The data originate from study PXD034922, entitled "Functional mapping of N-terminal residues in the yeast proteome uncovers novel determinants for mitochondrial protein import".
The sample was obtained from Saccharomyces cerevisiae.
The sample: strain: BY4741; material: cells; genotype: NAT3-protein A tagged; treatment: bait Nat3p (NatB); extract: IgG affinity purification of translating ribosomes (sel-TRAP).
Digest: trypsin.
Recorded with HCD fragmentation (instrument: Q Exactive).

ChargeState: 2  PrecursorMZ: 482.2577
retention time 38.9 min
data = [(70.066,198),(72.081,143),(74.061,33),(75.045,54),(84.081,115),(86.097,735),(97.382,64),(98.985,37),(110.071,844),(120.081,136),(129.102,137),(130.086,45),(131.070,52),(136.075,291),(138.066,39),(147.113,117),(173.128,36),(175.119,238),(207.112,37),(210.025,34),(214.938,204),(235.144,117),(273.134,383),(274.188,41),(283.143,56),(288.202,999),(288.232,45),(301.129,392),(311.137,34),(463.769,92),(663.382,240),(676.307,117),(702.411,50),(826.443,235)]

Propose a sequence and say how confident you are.
HYFIDIR, 95%

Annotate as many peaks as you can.
mz,ion
288.202,y(2)
110.071,imm(H)
86.097,imm(L/I)
301.129,b(2)
273.134,a(2)
136.075,imm(Y)
663.382,y(5)
175.119,y(1)
826.443,y(6)
120.081,imm(F)
676.307,b(5)
283.143,int YF-CO
311.137,int YF

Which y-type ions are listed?
y1, y2, y5 and y6.

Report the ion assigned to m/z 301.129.
Peak at m/z 301.129, assigned b(2): the first 2 residues (HY), charge 1+.